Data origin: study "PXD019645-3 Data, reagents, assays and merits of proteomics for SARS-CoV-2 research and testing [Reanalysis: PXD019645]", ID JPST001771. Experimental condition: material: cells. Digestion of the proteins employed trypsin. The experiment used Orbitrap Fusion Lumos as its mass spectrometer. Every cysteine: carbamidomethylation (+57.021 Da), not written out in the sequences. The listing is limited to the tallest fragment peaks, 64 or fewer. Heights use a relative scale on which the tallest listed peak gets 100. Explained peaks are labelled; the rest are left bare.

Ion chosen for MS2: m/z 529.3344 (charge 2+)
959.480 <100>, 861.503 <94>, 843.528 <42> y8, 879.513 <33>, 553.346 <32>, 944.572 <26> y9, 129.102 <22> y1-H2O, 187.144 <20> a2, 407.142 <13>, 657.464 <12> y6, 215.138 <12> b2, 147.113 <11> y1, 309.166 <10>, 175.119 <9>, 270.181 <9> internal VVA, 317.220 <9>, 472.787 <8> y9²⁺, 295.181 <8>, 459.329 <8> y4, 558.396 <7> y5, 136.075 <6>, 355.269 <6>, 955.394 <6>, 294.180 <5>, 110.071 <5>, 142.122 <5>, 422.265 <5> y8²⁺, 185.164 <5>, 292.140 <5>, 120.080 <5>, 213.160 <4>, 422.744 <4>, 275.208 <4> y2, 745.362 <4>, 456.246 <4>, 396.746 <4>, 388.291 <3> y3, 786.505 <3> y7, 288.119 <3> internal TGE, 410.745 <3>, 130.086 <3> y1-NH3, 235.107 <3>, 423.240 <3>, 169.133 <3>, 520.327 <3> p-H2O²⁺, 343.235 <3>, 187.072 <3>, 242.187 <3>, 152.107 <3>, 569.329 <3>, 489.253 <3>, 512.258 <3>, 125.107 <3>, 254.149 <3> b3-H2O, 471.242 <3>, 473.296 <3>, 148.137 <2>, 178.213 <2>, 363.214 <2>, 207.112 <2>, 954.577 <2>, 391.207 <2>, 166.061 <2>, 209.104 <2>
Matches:
1. LTGEVVALKK [0.99]
Elemental formula: C48H88N12O14 | Monoisotopic mass: 1056.6543 Da | Precursor error: -0.0 ppm | Intensity explained: 32% | Cleavages seen: 9 of 9